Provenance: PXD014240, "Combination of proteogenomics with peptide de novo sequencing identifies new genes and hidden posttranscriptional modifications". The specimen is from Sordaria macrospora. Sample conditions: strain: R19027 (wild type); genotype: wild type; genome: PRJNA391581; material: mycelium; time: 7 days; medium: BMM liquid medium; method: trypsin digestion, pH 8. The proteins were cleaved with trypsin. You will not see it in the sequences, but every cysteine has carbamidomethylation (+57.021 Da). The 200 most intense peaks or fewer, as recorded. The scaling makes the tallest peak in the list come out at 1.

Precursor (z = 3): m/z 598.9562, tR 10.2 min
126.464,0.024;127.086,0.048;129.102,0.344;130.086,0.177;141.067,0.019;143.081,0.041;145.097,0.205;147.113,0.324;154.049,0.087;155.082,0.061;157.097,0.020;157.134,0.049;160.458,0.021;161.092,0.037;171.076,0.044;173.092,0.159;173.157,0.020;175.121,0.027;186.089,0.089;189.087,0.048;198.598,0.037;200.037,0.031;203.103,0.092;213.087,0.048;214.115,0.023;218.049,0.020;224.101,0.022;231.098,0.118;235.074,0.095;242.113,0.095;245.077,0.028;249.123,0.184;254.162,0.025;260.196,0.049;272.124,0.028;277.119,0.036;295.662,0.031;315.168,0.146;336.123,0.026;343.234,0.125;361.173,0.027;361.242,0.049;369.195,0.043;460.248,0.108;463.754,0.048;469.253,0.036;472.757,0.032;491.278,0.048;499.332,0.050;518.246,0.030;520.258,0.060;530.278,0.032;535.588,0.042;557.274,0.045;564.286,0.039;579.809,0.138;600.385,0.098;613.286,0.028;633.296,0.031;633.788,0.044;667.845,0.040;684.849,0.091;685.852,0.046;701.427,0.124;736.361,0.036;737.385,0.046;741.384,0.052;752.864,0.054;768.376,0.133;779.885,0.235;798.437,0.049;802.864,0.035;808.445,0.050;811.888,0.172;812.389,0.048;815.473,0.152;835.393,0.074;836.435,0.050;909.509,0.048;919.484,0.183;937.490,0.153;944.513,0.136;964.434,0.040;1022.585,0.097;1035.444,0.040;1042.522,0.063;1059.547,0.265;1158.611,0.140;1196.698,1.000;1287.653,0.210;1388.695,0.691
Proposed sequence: ATSM[Oxidation]TEVDENTTRPVK (prob. 99%)
Modifications: oxidation on M4
Formula: C72H123N21O30S
Precursor mass error: +0.1 ppm
Fragment matches: 1388.695 = y12 | 129.102 = y1-H2O | 147.113 = y1 | 1059.547 = y9 | 779.885 = y14-CH4SO^2+ | 1287.653 = y11 | 145.097 = a2 | 130.086 = y1-NH3 | 811.888 = y14^2+ | 173.092 = b2 | 815.473 = y7 | 1158.611 = y10 | 579.809 = y10^2+ | 944.513 = y8 | 768.376 = y13^2+ | 343.234 = y3 | 701.427 = y6 | 231.098 = internal TE | 235.074 = internal SM[Oxidation] | 242.113 = b3-H2O | 203.103 = internal TT | 1042.522 = y9-NH3 | 155.082 = b2-H2O | 499.332 = y4 | 798.437 = y7-NH3 | 189.087 = internal TS | 213.087 = internal TE-H2O | 463.754 = y8-H2O^2+ | 812.389 = y14^2+ isotope | 171.076 = internal TS-H2O | 161.092 = internal TS-CO | 472.757 = y8^2+ | 530.278 = y9^2+ | 245.077 = internal DE | 336.123 = internal TSM[Oxidation] | 254.162 = internal RP